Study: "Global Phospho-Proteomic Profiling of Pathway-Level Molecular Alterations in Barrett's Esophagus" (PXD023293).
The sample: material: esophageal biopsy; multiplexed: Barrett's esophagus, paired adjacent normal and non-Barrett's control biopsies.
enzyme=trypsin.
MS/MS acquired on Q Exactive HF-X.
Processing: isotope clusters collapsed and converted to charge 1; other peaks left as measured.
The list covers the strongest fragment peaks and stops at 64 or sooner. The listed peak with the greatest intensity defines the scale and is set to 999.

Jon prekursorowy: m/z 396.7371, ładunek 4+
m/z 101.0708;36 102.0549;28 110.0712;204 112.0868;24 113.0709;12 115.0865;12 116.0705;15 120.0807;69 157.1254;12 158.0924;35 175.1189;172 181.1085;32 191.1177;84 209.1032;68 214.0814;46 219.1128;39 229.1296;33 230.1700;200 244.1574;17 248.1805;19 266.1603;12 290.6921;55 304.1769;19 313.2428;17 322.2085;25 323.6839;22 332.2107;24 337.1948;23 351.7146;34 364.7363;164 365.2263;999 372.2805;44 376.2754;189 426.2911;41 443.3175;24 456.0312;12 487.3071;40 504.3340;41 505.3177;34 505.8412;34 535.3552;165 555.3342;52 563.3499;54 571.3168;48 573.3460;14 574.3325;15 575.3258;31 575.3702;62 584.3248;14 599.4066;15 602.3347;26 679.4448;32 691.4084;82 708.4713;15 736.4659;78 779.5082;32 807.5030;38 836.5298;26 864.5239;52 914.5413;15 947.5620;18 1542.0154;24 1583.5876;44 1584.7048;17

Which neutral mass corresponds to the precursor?
Multiplying (m/z − 1.00728) by 4 gives a neutral mass of 1582.919 Da.

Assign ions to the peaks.
376.2754 y1, 505.3177 y2, 209.1032 b2, 679.4448 b4, 736.4659 b5, 807.5030 b6, 864.5239 b7, 487.3071 y2-H2O, 244.1574 y2-H2O(2+), 602.3347 y3-NH3, 304.1769 b3-H2O, 947.5620 b8-H2O, 181.1085 a2, 708.4713 a5, 779.5082 a6, 836.5298 a7, 599.4066 int ALK(+229.16)G, 102.0549 imm. E, 110.0712 imm. H, 230.1700 cleaved tag

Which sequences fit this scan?
HALK(+229.16)GAGTNEK(+229.16) [0.99]